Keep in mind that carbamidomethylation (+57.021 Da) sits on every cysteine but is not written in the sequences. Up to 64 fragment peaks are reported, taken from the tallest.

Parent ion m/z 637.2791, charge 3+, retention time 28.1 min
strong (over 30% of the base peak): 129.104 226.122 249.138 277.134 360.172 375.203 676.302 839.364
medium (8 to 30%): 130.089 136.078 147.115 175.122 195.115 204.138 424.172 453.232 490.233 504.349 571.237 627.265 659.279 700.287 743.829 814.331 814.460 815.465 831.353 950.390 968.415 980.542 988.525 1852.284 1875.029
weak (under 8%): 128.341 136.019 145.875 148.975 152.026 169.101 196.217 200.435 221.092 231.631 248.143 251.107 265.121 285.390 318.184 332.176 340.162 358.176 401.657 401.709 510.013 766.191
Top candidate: [+42.0106]-IHMFENKEYGEDGNGK
Probability correct: 0.90
Calculated monoisotopic mass: 1908.8312 Da | Mass error: -8.2 ppm | Intensity explained: 52% | Bond coverage: 9 of 15 | Source protein: Carnosine N-methyltransferase (CARNMT1, Q8N4J0) | Protein's organism: Homo sapiens | Neutral mass: 1908.815 Da | Stretches of unproven order: I1-M3, F4-K7, G10-E11
Fragment assignments: 147.115 y1+, 204.138 y2+, 318.184 y3+, 375.203 y4+, 490.233 y5+, 676.302 y7+, 839.364 y8+, 968.415 y9+, 743.829 y13++, 129.104 y1-H2O+, 130.089 y1-NH3+, 358.176 y4-NH3+, 659.279 y7-NH3+, 950.390 y9-H2O+, 277.134 b4-H2O++, 136.078 Imm-Y

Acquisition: The sample comes from Homo sapiens. Fragmentation | HCD.